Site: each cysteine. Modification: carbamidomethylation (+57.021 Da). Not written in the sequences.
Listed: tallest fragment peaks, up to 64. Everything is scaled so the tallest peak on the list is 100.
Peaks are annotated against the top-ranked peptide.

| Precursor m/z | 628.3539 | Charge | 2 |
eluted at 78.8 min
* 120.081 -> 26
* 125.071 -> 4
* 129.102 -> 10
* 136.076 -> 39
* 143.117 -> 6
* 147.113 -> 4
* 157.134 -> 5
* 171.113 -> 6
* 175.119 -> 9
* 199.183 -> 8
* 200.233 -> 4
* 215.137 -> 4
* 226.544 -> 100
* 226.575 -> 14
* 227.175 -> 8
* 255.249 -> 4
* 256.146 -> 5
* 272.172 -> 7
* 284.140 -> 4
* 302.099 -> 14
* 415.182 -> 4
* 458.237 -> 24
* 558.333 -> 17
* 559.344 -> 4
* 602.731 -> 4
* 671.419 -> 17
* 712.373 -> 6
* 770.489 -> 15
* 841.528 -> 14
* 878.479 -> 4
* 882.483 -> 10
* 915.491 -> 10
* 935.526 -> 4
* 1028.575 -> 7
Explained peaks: [(175.119, "y1"), (302.099, "b3"), (415.182, "b4"), (558.333, "y6"), (671.419, "y7"), (770.489, "y8"), (841.528, "y9"), (935.526, "b10-H2O")]
Top hit: DGELAVLGVVGAR
Probability correct: 0.99
Monoisotopic mass: 1254.6932 Da | Cleavages seen: 6 of 12

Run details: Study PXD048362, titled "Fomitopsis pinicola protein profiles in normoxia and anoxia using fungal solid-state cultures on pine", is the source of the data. Species sampled: Fomitopsis pinicola. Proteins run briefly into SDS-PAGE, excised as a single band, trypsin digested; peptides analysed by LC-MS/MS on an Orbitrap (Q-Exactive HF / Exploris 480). Digestion enzyme: trypsin. Acquisition was done on Orbitrap Exploris 480.